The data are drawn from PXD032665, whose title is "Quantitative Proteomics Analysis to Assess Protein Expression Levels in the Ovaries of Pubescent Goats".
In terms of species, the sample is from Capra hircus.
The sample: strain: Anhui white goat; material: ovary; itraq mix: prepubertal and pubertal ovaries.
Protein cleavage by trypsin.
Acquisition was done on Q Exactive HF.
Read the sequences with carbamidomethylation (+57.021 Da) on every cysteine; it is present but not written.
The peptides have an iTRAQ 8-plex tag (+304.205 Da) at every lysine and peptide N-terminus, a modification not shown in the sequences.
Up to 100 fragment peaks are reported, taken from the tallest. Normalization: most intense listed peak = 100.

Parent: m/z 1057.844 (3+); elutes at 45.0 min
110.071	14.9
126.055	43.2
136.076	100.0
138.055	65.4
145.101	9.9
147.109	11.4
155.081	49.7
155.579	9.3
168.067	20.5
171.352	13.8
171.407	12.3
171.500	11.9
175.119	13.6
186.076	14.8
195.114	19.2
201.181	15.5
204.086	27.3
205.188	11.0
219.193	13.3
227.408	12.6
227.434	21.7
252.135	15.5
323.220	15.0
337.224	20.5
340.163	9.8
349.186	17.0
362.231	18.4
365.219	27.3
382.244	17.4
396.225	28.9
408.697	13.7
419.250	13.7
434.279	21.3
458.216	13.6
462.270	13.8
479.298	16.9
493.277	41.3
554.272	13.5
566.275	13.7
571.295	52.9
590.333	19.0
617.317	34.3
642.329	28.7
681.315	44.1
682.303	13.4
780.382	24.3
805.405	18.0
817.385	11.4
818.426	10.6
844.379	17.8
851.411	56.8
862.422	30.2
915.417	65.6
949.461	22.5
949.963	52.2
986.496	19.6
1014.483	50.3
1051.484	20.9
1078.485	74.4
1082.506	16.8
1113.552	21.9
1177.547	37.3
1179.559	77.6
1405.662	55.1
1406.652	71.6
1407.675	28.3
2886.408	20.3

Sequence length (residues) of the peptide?
Residues: 27.

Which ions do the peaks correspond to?
136.076  imm Y
175.119  y1
252.135  int(PPG)
340.163  int(PNQ)
349.186  int(PPPG)
362.231  b1
365.219  int(PPGL)
396.225  int(PGLQ)
419.250  b2
462.270  int(PPPGL)
493.277  int(PPGLQ)
554.272  y5-NH3
571.295  y5
590.333  int(PPPGLQ)
617.317  b4-CH4SO
642.329  y6
681.315  b4
780.382  b5-CH4SO
805.405  y7
844.379  b5
862.422  y8
915.417  b6
949.461  y18^2
1014.483  b7-CH4SO
1078.485  b7
1082.506  y10
1113.552  b8-CH4SO
1177.547  b8
1179.559  y11
1405.662  y13

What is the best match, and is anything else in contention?
- GGM[Oxidation]DYAYVPPPGLQPEPGYGYAPNQGR | 99%

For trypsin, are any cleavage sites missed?
None.